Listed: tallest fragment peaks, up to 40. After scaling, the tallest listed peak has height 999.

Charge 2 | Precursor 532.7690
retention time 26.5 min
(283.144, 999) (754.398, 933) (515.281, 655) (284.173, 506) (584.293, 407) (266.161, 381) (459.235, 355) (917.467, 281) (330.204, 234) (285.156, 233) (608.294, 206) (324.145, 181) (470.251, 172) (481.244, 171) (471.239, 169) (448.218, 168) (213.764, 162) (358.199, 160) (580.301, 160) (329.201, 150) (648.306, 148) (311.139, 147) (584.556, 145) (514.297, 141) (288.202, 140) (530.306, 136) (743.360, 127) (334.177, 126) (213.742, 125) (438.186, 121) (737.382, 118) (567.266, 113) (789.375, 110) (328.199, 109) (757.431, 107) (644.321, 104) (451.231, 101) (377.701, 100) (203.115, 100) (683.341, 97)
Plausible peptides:
- FYK(+42.01)NWHK - 99%
Elemental formula: C53H69N13O11
Intensity explained: 62%
Bonds covered: 5 of 6
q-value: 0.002
From protein: Large ribosomal subunit protein uL3 (RPL3, P39023)
Species: Homo sapiens
Measured neutral mass: 1063.523 Da
Residues whose order the peaks leave open: H6-K7
Peak identities: 284.173 (y(2)), 470.251 (y(3)), 584.293 (y(4)), 754.398 (y(5)), 377.701 (y(5)++), 917.467 (y(6)), 459.235 (y(6)++), 311.139 (b(2)), 481.244 (b(3)), 266.161 (y(2)-H2O), 567.266 (y(4)-NH3), 283.144 (a(2)), 285.156 (internal K(+42.01)N), 324.145 (internal WH), 334.177 (internal YK(+42.01)), 438.186 (internal NWH), 448.218 (internal YK(+42.01)N), 608.294 (internal K(+42.01)NWH)

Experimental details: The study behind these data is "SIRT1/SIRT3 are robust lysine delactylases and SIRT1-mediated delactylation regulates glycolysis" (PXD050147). Sample origin: Homo sapiens. Experimental condition: strain: HepG2; material: cells; health: hepatoblastoma; genotype: wild type; extract: lysine acetylation peptide enrichment (pan anti-Kac). The proteins underwent trypsin digestion. Instrument: Q Exactive HF (fragmentation by HCD).